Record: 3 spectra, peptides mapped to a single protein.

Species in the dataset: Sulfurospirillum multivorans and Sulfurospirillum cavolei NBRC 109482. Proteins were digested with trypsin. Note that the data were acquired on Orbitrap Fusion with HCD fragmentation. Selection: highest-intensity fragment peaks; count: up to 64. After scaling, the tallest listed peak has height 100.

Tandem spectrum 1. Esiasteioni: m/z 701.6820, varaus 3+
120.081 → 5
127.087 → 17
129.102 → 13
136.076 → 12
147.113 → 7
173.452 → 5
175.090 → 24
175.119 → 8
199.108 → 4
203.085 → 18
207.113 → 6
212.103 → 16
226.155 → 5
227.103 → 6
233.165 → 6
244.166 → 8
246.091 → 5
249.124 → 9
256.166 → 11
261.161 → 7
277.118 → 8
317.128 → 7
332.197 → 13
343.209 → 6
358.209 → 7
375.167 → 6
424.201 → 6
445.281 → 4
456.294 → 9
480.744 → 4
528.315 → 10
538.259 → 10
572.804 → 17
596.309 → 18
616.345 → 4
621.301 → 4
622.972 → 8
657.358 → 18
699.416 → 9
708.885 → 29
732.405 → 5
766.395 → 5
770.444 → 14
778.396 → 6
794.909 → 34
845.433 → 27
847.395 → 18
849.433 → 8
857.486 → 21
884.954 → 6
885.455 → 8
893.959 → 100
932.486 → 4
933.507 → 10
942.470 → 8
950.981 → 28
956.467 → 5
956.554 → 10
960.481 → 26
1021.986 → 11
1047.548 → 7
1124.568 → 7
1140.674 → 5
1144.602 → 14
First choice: AMNPTGDGQTRIEFEIPAR (confidence 99%)
Marked peaks:
120.081 → 5 = imm(F)
127.087 → 17 = ?
129.102 → 13 = ?
136.076 → 12 = ?
147.113 → 7 = ?
173.452 → 5 = ?
175.090 → 24 = a2
175.119 → 8 = y1
199.108 → 4 = internal PT
203.085 → 18 = b2
207.113 → 6 = ?
212.103 → 16 = internal NP
226.155 → 5 = ?
227.103 → 6 = ?
233.165 → 6 = ?
244.166 → 8 = ?
246.091 → 5 = internal MN
249.124 → 9 = internal EF-28
256.166 → 11 = ?
261.161 → 7 = ?
277.118 → 8 = internal EF
317.128 → 7 = b3
332.197 → 13 = ?
343.209 → 6 = y3
358.209 → 7 = ?
375.167 → 6 = ?
424.201 → 6 = ?
445.281 → 4 = ?
456.294 → 9 = y4
480.744 → 4 = ?
528.315 → 10 = ?
538.259 → 10 = ?
572.804 → 17 = ?
596.309 → 18 = y16^3+
616.345 → 4 = y10^2+
621.301 → 4 = ?
622.972 → 8 = ?
657.358 → 18 = ?
699.416 → 9 = ?
708.885 → 29 = y12^2+
732.405 → 5 = y6
766.395 → 5 = y13^2+
770.444 → 14 = ?
778.396 → 6 = ?
794.909 → 34 = y14^2+
845.433 → 27 = y15^2+
847.395 → 18 = ?
849.433 → 8 = ?
857.486 → 21 = ?
884.954 → 6 = y16-18^2+
885.455 → 8 = y16-18^2+ isotope
893.959 → 100 = y16^2+
932.486 → 4 = ?
933.507 → 10 = ?
942.470 → 8 = y17-17^2+
950.981 → 28 = y17^2+
956.467 → 5 = ?
956.554 → 10 = ?
960.481 → 26 = ?
1021.986 → 11 = ?
1047.548 → 7 = ?
1124.568 → 7 = ?
1140.674 → 5 = ?
1144.602 → 14 = ?
Looks chimeric with: KPHEEPELPNYLEGINPK/3 at m/z 702.03, with y1 = 147.113, b2 = 226.155, y2 = 244.166, y3 = 358.209, y5 = 528.315, b5 = 621.301, y6 = 657.358, y7 = 770.444, b7 = 847.395, y8 = 933.507, b8 = 960.481, y9 = 1047.548, y10 = 1144.602

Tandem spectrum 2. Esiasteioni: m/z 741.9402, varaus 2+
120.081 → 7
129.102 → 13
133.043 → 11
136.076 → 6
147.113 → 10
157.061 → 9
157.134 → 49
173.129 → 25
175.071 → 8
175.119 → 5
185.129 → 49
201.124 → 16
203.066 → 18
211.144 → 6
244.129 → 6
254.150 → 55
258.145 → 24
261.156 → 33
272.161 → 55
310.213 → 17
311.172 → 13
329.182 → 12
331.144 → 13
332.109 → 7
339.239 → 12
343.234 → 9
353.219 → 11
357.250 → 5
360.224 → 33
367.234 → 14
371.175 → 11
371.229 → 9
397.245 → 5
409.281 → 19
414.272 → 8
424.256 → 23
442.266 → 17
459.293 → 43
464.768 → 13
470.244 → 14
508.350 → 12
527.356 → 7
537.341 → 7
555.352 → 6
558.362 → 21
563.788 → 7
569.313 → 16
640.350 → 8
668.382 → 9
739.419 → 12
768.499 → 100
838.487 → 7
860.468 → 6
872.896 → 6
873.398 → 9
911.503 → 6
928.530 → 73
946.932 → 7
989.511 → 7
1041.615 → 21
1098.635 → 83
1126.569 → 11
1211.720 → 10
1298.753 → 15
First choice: ALSLGLC[Carbamidomethyl]PIVVVNK (confidence 99%)
Marked peaks:
120.081 → 7 = ?
129.102 → 13 = y1-18
133.043 → 11 = imm(C(cam))
136.076 → 6 = ?
147.113 → 10 = y1
157.061 → 9 = ?
157.134 → 49 = a2
173.129 → 25 = internal LS-28
175.071 → 8 = ?
175.119 → 5 = ?
185.129 → 49 = b2
201.124 → 16 = internal LS
203.066 → 18 = ?
211.144 → 6 = internal PI
244.129 → 6 = y2-17
254.150 → 55 = b3-18
258.145 → 24 = internal SLG
261.156 → 33 = y2
272.161 → 55 = b3
310.213 → 17 = internal PIV
311.172 → 13 = ?
329.182 → 12 = ?
331.144 → 13 = internal GLC[Carbamidomethyl]
332.109 → 7 = ?
339.239 → 12 = ?
343.234 → 9 = ?
353.219 → 11 = ?
357.250 → 5 = ?
360.224 → 33 = y3
367.234 → 14 = b4-18
371.175 → 11 = internal LC[Carbamidomethyl]P
371.229 → 9 = internal LSLG
397.245 → 5 = ?
409.281 → 19 = internal PIVV
414.272 → 8 = a5
424.256 → 23 = b5-18
442.266 → 17 = b5
459.293 → 43 = y4
464.768 → 13 = y8^2+
470.244 → 14 = internal C[Carbamidomethyl]PIV
508.350 → 12 = internal PIVVV
527.356 → 7 = a6
537.341 → 7 = b6-18
555.352 → 6 = b6
558.362 → 21 = y5
563.788 → 7 = ?
569.313 → 16 = ?
640.350 → 8 = ?
668.382 → 9 = ?
739.419 → 12 = ?
768.499 → 100 = y7
838.487 → 7 = ?
860.468 → 6 = ?
872.896 → 6 = ?
873.398 → 9 = ?
911.503 → 6 = y8-17
928.530 → 73 = y8
946.932 → 7 = ?
989.511 → 7 = ?
1041.615 → 21 = y9
1098.635 → 83 = y10
1126.569 → 11 = ?
1211.720 → 10 = y11
1298.753 → 15 = y12

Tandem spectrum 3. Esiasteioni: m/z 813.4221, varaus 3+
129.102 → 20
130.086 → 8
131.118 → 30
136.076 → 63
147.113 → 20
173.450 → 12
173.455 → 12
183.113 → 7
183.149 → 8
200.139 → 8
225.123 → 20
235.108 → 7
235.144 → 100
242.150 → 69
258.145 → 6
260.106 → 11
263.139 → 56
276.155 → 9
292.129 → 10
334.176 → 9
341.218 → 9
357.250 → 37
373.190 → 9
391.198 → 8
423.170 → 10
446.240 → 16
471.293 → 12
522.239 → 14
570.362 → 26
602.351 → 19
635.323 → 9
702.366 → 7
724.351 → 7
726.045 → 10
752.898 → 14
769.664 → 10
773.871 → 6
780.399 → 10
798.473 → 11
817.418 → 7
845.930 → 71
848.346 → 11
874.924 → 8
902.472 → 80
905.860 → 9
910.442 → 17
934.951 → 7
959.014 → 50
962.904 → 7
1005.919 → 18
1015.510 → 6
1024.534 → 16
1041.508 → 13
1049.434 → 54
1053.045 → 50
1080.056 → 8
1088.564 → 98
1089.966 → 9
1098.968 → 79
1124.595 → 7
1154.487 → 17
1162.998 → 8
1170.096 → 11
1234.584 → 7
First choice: VYAGMIIGEHSRPNDLDVNPIK (confidence 99%)
Marked peaks:
129.102 → 20 = y1-18
130.086 → 8 = y1-17
131.118 → 30 = ?
136.076 → 63 = imm(Y)
147.113 → 20 = y1
173.450 → 12 = ?
173.455 → 12 = ?
183.113 → 7 = ?
183.149 → 8 = ?
200.139 → 8 = ?
225.123 → 20 = ?
235.108 → 7 = internal YA
235.144 → 100 = a2
242.150 → 69 = ?
258.145 → 6 = ?
260.106 → 11 = internal AGM
263.139 → 56 = b2
276.155 → 9 = ?
292.129 → 10 = internal YAG
334.176 → 9 = b3
341.218 → 9 = ?
357.250 → 37 = y3
373.190 → 9 = b4-18
391.198 → 8 = b4
423.170 → 10 = internal YAGM
446.240 → 16 = ?
471.293 → 12 = y4
522.239 → 14 = b5
570.362 → 26 = y5
602.351 → 19 = ?
635.323 → 9 = b6
702.366 → 7 = y19^3+
724.351 → 7 = ?
726.045 → 10 = y20^3+
752.898 → 14 = y13^2+
769.664 → 10 = ?
773.871 → 6 = ?
780.399 → 10 = y21^3+
798.473 → 11 = y7
817.418 → 7 = y14^2+
845.930 → 71 = y15^2+
848.346 → 11 = ?
874.924 → 8 = ?
902.472 → 80 = y16^2+
905.860 → 9 = ?
910.442 → 17 = ?
934.951 → 7 = b17^2+
959.014 → 50 = y17^2+
962.904 → 7 = ?
1005.919 → 18 = ?
1015.510 → 6 = ?
1024.534 → 16 = y18^2+
1041.508 → 13 = b19^2+
1049.434 → 54 = ?
1053.045 → 50 = y19^2+
1080.056 → 8 = y20-17^2+
1088.564 → 98 = y20^2+
1089.966 → 9 = ?
1098.968 → 79 = ?
1124.595 → 7 = y10
1154.487 → 17 = ?
1162.998 → 8 = ?
1170.096 → 11 = y21^2+
1234.584 → 7 = ?

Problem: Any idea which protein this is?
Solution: Large ribosomal subunit assembly factor BipA (bipA, A0AA86ARL8, Sulfurospirillum multivorans).

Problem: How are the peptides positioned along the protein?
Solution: ALSLGLCPIVVVNK (115-128), AMNPTGDGQTRIEFEIPAR (426-444), VYAGMIIGEHSRPNDLDVNPIK (515-536).

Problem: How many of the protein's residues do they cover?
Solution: 55 of 599 residues; coverage 9%.